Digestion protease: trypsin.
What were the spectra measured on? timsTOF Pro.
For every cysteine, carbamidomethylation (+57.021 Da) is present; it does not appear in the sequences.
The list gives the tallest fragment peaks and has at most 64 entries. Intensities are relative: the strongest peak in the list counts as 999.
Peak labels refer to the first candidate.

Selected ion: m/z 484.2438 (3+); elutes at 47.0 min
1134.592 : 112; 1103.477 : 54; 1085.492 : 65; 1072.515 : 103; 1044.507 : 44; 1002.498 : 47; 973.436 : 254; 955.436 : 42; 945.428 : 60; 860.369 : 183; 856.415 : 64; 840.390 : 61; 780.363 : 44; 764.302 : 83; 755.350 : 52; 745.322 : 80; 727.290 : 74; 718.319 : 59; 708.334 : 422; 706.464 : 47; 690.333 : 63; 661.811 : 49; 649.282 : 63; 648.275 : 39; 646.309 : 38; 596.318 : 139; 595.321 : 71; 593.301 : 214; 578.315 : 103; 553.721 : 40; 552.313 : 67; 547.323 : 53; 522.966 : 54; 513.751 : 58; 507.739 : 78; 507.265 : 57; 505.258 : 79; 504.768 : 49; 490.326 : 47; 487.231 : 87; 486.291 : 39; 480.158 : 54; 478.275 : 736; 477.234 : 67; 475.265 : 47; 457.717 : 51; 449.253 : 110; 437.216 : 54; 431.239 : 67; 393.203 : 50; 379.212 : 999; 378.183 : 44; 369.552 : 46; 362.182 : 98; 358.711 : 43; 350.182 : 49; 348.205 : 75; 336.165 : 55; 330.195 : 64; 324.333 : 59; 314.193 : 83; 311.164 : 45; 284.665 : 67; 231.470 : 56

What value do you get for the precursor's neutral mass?
1449.710 Da, i.e. (m/z − 1.00728) × 3.

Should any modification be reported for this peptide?
No, none.

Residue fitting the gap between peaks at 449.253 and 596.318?
The spacing of 147.065 matches phenylalanine (F), whose residue mass is 147.068.

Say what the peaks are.
y(3) +FGR = 379.212, y(4) +V = 478.275, y(5) +D = 593.301, y(6) +D = 708.334, b(3) +LPH = 348.205, b(4) +T = 449.253, b(5) +F = 596.318, b(8) +FDD = 973.436, b(8)(2+) = 487.231, b(9) +V = 1072.515, y(3)-17 = 362.182, y(6)-18 = 690.333, y(9)-18 = 1085.492, b(3)-18 = 330.195, b(4)-18 = 431.239, b(5)-18 = 578.315, b(7)-18 = 840.390, b(8)-18 = 955.436

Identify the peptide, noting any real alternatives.
LPHTFFDDVFGR - very strong, 99%